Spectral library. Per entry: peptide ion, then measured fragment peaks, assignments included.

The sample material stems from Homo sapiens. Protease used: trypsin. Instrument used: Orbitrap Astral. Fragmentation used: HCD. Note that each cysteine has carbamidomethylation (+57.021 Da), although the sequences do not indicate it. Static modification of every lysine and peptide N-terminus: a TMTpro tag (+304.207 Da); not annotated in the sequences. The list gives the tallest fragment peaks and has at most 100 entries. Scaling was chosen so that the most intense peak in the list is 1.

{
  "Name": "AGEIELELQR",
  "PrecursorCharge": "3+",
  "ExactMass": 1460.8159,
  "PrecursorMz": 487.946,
  "msms": {"110.071": 0.100,"115.087": 0.035,"123.042": 0.036,"140.081": 0.033,"154.042": 0.067,"154.063": 0.047,"157.108": [0.036, "y1-H2O"],"167.121": 0.047,"171.089": 0.043,"172.074": 0.038,"175.118": [0.071, "y1"],"190.132": 0.054,"215.138": [0.093, "EI-CO internal"],"225.122": [0.063, "EI-H2O internal"],"226.119": 0.031,"227.064": 0.039,"227.121": 0.033,"242.149": [0.079, "LQ internal"],"243.134": [0.196, "EI internal"],"243.158": 0.031,"252.096": 0.068,"255.636": 0.084,"267.664": 0.073,"270.148": 0.095,"286.151": [0.100, "y2-NH3"],"297.075": 0.039,"298.628": 0.060,"303.177": [0.056, "y2"],"309.132": 0.048,"323.226": 0.033,"323.500": 0.031,"334.165": 0.031,"337.068": 0.069,"337.185": 0.040,"359.240": 0.037,"376.256": [0.133, "b1"],"376.888": 0.039,"383.212": 0.051,"383.246": 0.107,"399.233": [0.114, "y3-NH3"],"405.281": [0.052, "a2"],"411.126": 0.042,"416.260": [0.383, "y3"],"418.295": 0.096,"432.269": 0.045,"433.274": [0.177, "b2"],"452.281": 0.055,"459.267": 0.068,"470.227": 0.152,"472.207": 0.050,"480.846": 0.082,"481.311": 0.031,"496.251": 0.058,"515.247": 0.036,"527.290": [0.068, "y4-H2O"],"529.276": 0.035,"534.322": [0.375, "a3"],"545.306": [0.472, "y4"],"546.075": 0.082,"546.302": 0.065,"555.236": 0.046,"561.311": 0.043,"562.315": [1.000, "b3"],"564.831": 0.038,"572.773": 0.070,"578.310": 0.046,"580.336": 0.072,"599.386": 0.070,"619.880": 0.101,"630.354": 0.036,"658.385": [0.583, "y5"],"659.407": 0.034,"665.428": 0.112,"675.397": [0.386, "b4"],"685.418": 0.037,"686.827": 0.113,"690.854": 0.261,"693.283": 0.034,"705.288": 0.053,"707.396": 0.104,"745.352": 0.206,"771.426": 0.058,"781.977": 0.206,"787.433": [0.336, "y6"],"801.424": 0.128,"804.443": [0.343, "b5"],"804.478": 0.031,"817.150": 0.045,"869.472": 0.236,"880.440": 0.093,"897.742": 0.122,"900.510": [0.051, "y7"],"917.516": [0.041, "b6"],"924.965": 0.237,"1046.569": [0.032, "b7"],"1078.384": 0.066,"1101.772": 0.339,"1129.511": 0.036,"1140.527": 0.039,"1163.228": 0.089}
}
Certainty: 99%

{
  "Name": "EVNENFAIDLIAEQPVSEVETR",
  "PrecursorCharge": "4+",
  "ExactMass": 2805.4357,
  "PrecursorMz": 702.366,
  "msms": {"110.071": 0.050,"120.080": [0.763, "F immonium"],"136.076": 0.089,"157.134": [0.037, "AI-CO internal"],"169.133": [0.235, "PV-CO internal"],"173.091": [0.060, "AE-CO internal"],"175.118": [0.168, "y1"],"185.128": [0.059, "AI internal"],"197.127": [0.039, "PV internal"],"201.086": [0.072, "AE internal"],"201.125": [0.060, "ID-CO internal"],"219.112": [0.046, "FA internal"],"226.081": [0.049, "NE-H2O internal"],"229.118": [0.233, "ID internal"],"234.123": 0.048,"240.098": 0.063,"244.091": [0.099, "NE internal"],"256.144": 0.038,"266.148": 0.037,"276.166": [0.171, "y2"],"300.154": [0.296, "AID internal"],"301.131": 0.050,"303.202": 0.103,"305.215": [0.076, "cleaved tag"],"329.146": [0.040, "AEQ internal"],"333.157": [0.035, "NFA internal"],"342.202": [0.126, "IDL internal"],"370.174": 0.047,"371.192": 0.036,"380.199": 0.043,"388.206": 0.061,"388.706": 0.092,"405.208": [0.062, "y3"],"413.238": [0.202, "AIDL internal"],"414.216": 0.057,"419.258": 0.089,"423.221": 0.120,"434.258": [0.255, "b1"],"437.249": 0.050,"445.241": 0.040,"445.728": 0.216,"447.224": [0.053, "FAID internal"],"449.732": [0.036, "y8-H2O 2+"],"451.317": 0.064,"458.738": [0.124, "y8 2+"],"469.236": 0.064,"485.210": 0.040,"504.277": [0.159, "y4"],"506.225": 0.045,"508.343": 0.113,"509.954": 0.076,"510.748": 0.040,"513.769": [0.051, "y9-H2O 2+"],"514.263": [0.035, "y9-NH3 2+"],"515.313": [0.073, "b2-H2O"],"518.760": 0.070,"519.262": 0.343,"520.306": 0.047,"524.215": 0.041,"533.322": [0.290, "b2"],"542.280": 0.043,"546.267": 0.103,"554.781": 0.262,"564.404": 0.061,"571.789": 0.038,"599.916": 0.040,"602.314": 0.043,"605.394": 0.250,"611.324": 0.120,"633.387": 0.042,"647.368": [0.332, "b3"],"648.349": 0.042,"657.337": 0.039,"660.321": 0.069,"676.856": 0.035,"698.103": [0.078, "parent-NH3 4+"],"720.352": [0.447, "y6"],"748.416": [0.056, "a4"],"752.468": 0.057,"755.404": 0.110,"776.408": [0.294, "b4"],"819.417": [0.190, "y7"],"868.492": 0.210,"884.461": 0.039,"890.450": [0.324, "b5"],"898.457": [0.080, "y8-H2O"],"899.440": [0.048, "y8-NH3"],"916.471": [1.000, "y8"],"1021.950": 0.054,"1027.510": [0.043, "y9-NH3"],"1037.526": [0.060, "b6"],"1044.536": [0.081, "y9"],"1054.538": 0.043,"1091.530": [0.068, "b7-NH3"],"1108.551": [0.146, "b7"],"1173.582": [0.046, "y10"],"1244.607": [0.173, "y11"],"1336.672": [0.040, "b9"],"1357.738": 0.045,"1585.788": [0.041, "y14"]}
}
Certainty: 99%

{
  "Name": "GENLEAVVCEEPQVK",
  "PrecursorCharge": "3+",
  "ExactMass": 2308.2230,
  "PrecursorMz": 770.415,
  "msms": {"110.071": 0.054,"112.088": 0.059,"115.086": 0.189,"136.075": 0.056,"157.133": 0.069,"183.112": 0.088,"198.123": 0.091,"209.091": 0.075,"213.086": 0.076,"226.119": 0.466,"230.171": 0.190,"233.180": 0.069,"243.132": 0.064,"256.128": 0.060,"260.105": 0.084,"262.085": 0.057,"268.164": 0.054,"273.053": 0.070,"290.080": 0.175,"305.213": [0.057, "cleaved tag"],"316.173": 0.063,"323.224": 0.067,"325.187": [0.112, "PQV internal"],"359.708": 0.224,"379.737": [0.099, "y4-NH3 2+"],"388.253": [0.318, "y4 2+"],"389.151": 0.097,"406.312": 0.056,"415.711": 0.063,"419.125": [0.143, "CEE internal"],"423.728": 0.051,"424.226": 0.903,"433.271": 0.059,"437.257": 0.063,"450.317": 0.077,"451.318": [0.724, "y1"],"459.748": 0.060,"467.740": 0.054,"490.195": 0.056,"491.276": [0.130, "b2"],"509.282": 0.072,"550.388": [0.462, "y2"],"566.365": 0.066,"605.319": [0.539, "b3"],"632.962": 0.060,"660.443": 0.069,"661.425": [0.131, "y3-NH3"],"678.444": [0.096, "y3"],"708.364": 0.053,"718.412": [0.460, "b4"],"733.768": 0.070,"740.464": 0.129,"741.368": 0.061,"747.430": 0.069,"774.492": 0.068,"775.498": [0.869, "y4"],"778.004": 0.087,"791.897": 0.052,"804.805": 0.056,"821.101": 0.100,"839.972": 0.052,"846.439": 0.076,"847.447": [0.550, "b5"],"890.488": [0.076, "a6"],"896.947": 0.057,"908.164": 0.185,"918.484": [1.000, "b6"],"929.957": 0.192,"980.528": 0.095,"989.559": [0.064, "a7"],"1015.573": [0.089, "y6-H2O"],"1016.568": 0.144,"1017.548": [0.427, "b7"],"1116.625": [0.275, "b8"],"1172.445": 0.143,"1184.558": 0.057,"1193.611": [0.078, "y7"],"1203.259": 0.097,"1256.676": 0.141,"1264.478": 0.110,"1280.082": 0.137,"1283.101": 0.228,"1283.487": 0.113,"1286.689": 0.057,"1286.893": 0.794,"1287.095": 0.457,"1287.312": 0.424,"1292.681": [0.075, "y8"],"1308.169": 0.051,"1508.564": 0.180,"1513.084": 0.063,"1530.063": 0.053,"1530.325": 0.082,"1534.729": [0.110, "b11"],"1539.335": 0.072,"1550.104": 0.171,"1552.068": 0.074,"1555.855": 0.186,"1562.338": 0.134,"1579.863": 0.092}
}
Certainty: 99%

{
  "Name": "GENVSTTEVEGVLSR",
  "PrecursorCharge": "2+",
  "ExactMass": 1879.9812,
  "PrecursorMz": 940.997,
  "msms": {"110.071": 0.301,"112.086": [0.114, "R-NH3 immonium"],"115.087": 0.135,"161.091": 0.148,"164.119": 0.111,"175.118": [0.284, "y1"],"182.081": 0.141,"183.080": 0.114,"186.094": 0.183,"201.125": 0.161,"205.082": 0.126,"215.067": 0.158,"224.070": 0.176,"264.099": 0.103,"267.108": 0.113,"272.169": 0.133,"295.167": 0.207,"303.175": 0.190,"304.231": 0.109,"318.147": 0.155,"322.222": 0.166,"322.244": 0.135,"340.195": 0.135,"346.158": 0.242,"352.696": 0.277,"358.210": [0.160, "y3-NH3"],"359.129": 0.171,"362.236": [0.169, "b1"],"371.119": 0.107,"397.166": 0.130,"405.279": 0.106,"425.166": 0.452,"460.155": 0.161,"463.287": [0.173, "a2"],"479.251": 0.631,"484.139": 0.260,"484.166": 0.117,"485.254": 0.121,"489.300": 0.120,"491.276": [0.167, "b2"],"496.291": 0.171,"497.284": 0.133,"506.207": 0.117,"521.237": 0.171,"525.226": 0.167,"531.321": [0.140, "y5"],"551.259": 0.148,"552.251": 0.595,"552.365": 0.162,"564.210": 0.143,"576.255": 0.111,"603.336": 0.128,"605.319": [0.559, "b3"],"606.306": 0.126,"611.315": 0.157,"630.281": 0.103,"658.297": 0.123,"686.296": 0.139,"724.354": 0.295,"747.432": 0.192,"747.922": 0.289,"759.435": [0.631, "y7"],"784.398": 0.358,"856.381": 0.108,"870.421": 0.113,"877.457": 0.190,"923.406": 0.143,"926.420": 0.121,"931.983": [0.270, "parent-H2O 2+"],"936.441": 0.183,"943.442": 0.103,"958.476": 0.355,"975.520": [0.177, "b7-H2O"],"989.549": 0.372,"995.486": 0.209,"1017.562": 0.261,"1031.473": 0.242,"1090.563": [0.186, "y10"],"1117.087": 0.296,"1138.607": 0.140,"1177.623": [0.629, "y11"],"1218.635": 0.424,"1221.637": [0.117, "b9"],"1303.629": 0.124,"1390.720": [0.209, "y13"],"1418.753": 0.121,"1475.735": 0.109,"1494.585": 0.128,"1501.746": [0.130, "y14-H2O"],"1519.766": [0.162, "y14"],"1555.677": 0.154,"1633.808": 0.146,"1648.818": 0.141,"1651.823": 0.118,"1664.850": 0.143,"1703.819": 0.101,"1707.834": 0.120,"1720.849": 1.000,"1723.904": 0.149,"1725.879": 0.575}
}
Certainty: 99%